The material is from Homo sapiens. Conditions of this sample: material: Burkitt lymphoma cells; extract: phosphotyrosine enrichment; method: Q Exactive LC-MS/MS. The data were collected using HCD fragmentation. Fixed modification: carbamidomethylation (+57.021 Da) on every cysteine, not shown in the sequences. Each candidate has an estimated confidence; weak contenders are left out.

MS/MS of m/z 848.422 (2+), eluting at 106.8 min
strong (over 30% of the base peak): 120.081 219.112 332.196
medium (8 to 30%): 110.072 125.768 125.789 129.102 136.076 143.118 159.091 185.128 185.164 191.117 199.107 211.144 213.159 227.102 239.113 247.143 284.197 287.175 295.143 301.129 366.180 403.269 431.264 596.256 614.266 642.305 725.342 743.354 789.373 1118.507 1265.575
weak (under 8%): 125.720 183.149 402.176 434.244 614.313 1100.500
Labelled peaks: 110.072 = Imm-H, 120.081 = Imm-F, 136.076 = Imm-Y, 159.091 = Imm-W, 183.149 = internal-PL-CO, 185.128 = internal-AL, 185.164 = internal-LV-CO, 191.117 = a2, 211.144 = internal-PL, 213.159 = internal-LV, 219.112 = b2, 239.113 = internal-HT, 247.143 = internal-VF, 284.197 = internal-ALV, 301.129 = internal-YH, 332.196 = b3, 402.176 = internal-YHT, 403.269 = a4, 431.264 = b4, 596.256 = y5-H2O, 614.266 = y5, 642.305 = internal-PLMYH, 743.354 = internal-PLMYHT, 1100.500 = y9-H2O, 1118.507 = y9, 1265.575 = y10
Putative peptide: FALVFPLMYHTWNG
Certainty: very likely, 90%
Alternatives: none found
Molecular formula: C84H114N18O18S | Theoretical neutral mass: 1694.8279 Da | Matched intensity: 78% | Taxon: Homo sapiens | Precursor neutral mass: 1694.829 Da | Residues the ladder does not order: F1-A2, P6-Y9, H10-G14